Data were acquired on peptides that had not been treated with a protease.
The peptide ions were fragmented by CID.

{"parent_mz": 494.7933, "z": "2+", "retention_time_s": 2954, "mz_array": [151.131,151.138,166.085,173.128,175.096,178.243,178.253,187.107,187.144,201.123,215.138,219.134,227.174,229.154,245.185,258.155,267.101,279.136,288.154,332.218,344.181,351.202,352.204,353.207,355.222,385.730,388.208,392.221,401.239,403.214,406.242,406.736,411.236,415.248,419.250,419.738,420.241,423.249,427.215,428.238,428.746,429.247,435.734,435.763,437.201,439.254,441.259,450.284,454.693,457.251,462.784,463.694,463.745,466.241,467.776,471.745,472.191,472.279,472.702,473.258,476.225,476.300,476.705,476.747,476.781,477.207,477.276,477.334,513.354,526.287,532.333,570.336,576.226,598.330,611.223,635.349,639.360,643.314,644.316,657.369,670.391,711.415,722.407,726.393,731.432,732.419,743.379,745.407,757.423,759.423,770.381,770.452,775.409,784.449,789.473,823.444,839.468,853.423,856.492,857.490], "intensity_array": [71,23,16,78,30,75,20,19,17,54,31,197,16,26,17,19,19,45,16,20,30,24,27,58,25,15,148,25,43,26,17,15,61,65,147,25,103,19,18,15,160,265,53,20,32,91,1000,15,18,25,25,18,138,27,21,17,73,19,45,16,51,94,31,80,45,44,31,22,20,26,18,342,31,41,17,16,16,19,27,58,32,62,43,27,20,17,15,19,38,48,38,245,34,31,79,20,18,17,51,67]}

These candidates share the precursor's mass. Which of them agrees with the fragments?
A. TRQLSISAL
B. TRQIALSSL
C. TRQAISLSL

C, which is TRQAISLSL.

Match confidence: 99%
Peak labels:
  570.336 b5
  429.247 b8++
  770.452 b7
  219.134 y2
  419.250 y4
  420.241 b8-H2O++
  857.490 b8
  657.369 b6
  201.123 y2-H2O
  401.239 y4-H2O
  457.251 b4
  332.218 y3
  731.432 y7
  258.155 b2
  532.333 y5
  839.468 b8-H2O
  288.154 int SLS
  639.360 b6-H2O
  385.730 b7++